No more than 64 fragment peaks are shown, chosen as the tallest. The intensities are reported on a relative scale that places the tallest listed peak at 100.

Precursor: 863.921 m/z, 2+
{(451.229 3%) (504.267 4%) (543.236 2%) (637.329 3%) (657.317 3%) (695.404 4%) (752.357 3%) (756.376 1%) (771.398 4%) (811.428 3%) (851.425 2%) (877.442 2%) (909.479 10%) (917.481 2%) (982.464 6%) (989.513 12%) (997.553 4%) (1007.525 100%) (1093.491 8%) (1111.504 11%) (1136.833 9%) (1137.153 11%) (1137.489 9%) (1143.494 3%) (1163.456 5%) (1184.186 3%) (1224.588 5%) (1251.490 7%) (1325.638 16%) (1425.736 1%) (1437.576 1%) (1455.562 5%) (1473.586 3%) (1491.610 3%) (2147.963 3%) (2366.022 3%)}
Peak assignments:
* 451.229 = y3
* 637.329 = y5
* 752.357 = y6
* 851.425 = y7
* 982.464 = y8
* 1111.504 = y9
* 1224.588 = y10
* 1325.638 = y11
* 1093.491 = y9-H2O
Leading candidate: SSNITIEMVDSVFER
Confidence in the match: 0.99
Modified residues: none
Calculated monoisotopic mass: 1725.8244 Da
Intensity explained: 21%
Backbone bonds with an ion: 8 of 14
Source protein: DUF4342 domain-containing protein (CD630_24340, Q182C1)
Location: 3-17
Order taken from the database: S1-I4, S11-V12, F13-R15

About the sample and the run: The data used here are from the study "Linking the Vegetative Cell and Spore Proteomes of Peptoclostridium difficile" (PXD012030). The sample derives from Clostridioides difficile 630. Sample details: strain: 630; method: 15N metabolic labelling; ZIC-HILIC fractionation; nanoLC FT-ICR MS/MS. The protease here was trypsin.